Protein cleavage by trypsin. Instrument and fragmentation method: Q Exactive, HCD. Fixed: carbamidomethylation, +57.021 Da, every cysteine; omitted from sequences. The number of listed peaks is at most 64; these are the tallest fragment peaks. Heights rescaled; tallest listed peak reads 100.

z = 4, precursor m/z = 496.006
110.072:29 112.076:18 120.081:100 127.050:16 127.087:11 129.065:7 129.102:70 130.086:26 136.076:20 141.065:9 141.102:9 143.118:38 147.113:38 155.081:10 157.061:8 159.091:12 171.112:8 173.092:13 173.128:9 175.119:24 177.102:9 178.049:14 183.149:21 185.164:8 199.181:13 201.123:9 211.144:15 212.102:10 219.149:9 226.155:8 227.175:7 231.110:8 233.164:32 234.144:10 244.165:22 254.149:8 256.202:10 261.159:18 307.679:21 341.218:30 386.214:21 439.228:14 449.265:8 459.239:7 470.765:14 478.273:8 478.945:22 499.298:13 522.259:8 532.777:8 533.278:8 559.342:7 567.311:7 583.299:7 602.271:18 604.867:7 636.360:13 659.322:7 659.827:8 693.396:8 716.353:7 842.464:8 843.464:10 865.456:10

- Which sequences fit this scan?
  LFVGPGGSTTFGSHHLPNR, probability 99%

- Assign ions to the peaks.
    110.072 immonium H
  120.081 immonium F
  175.119 y1
  212.102 GPG internal
  233.164 a2
  254.149 VGP internal
  261.159 b2
  386.214 y3
  459.239 y8^2
  499.298 y4
  522.259 y15^3
  532.777 y9^2
  533.278 y9^2 M+1
  583.299 y10^2
  636.360 y5

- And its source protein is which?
  EEIG family member 2 (EEIG2, Q5T8I3), residues 329 to 347.

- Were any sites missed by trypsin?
  No missed cleavages.

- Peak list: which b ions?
  b2.

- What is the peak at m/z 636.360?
  The m/z 636.360 peak is y5, meaning the last 5 residues (HLPNR), charge 1+.